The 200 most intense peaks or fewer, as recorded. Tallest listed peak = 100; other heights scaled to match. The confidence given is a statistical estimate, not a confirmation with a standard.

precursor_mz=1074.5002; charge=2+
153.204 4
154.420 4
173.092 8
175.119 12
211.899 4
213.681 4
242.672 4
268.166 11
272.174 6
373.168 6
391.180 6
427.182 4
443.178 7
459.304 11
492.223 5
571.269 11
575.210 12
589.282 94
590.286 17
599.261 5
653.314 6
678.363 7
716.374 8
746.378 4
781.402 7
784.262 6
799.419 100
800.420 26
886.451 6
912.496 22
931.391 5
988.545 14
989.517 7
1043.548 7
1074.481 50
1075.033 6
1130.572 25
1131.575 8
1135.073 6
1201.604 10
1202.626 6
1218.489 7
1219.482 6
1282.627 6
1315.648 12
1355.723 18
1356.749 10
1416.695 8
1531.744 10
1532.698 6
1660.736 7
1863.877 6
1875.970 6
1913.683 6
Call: ATLDSEDTNASMLPLPTEDK, 99%
Theoretical neutral mass: 2146.9940 Da
Precursor error: -3.8 ppm
Bonds covered: 12 of 19
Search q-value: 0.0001
Stretches of unproven order: A1-T2, L3-E6, P14-L15, E18-K20
Marked peaks: b2 = 173.092, b3-H2O = 268.166, y3-H2O = 373.168, y3 = 391.180, int(PTED) = 443.178, y4 = 492.223, y5-H2O = 571.269, y5 = 589.282, y5 13C = 590.286, b6-H2O = 599.261, int(PLPTED) = 653.314, y7-H2O = 781.402, y7 = 799.419, y7 13C = 800.420, y8 = 912.496, y9 = 1043.548, y10 = 1130.572, y10 13C = 1131.575, y11 = 1201.604, b12-H2O = 1218.489, b12-H2O 13C = 1219.482, y12 = 1315.648, y13 = 1416.695, y14 = 1531.744

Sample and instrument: The analysed material came from Arabidopsis thaliana. Digestion enzyme: trypsin. These spectra were measured on Q Exactive Plus.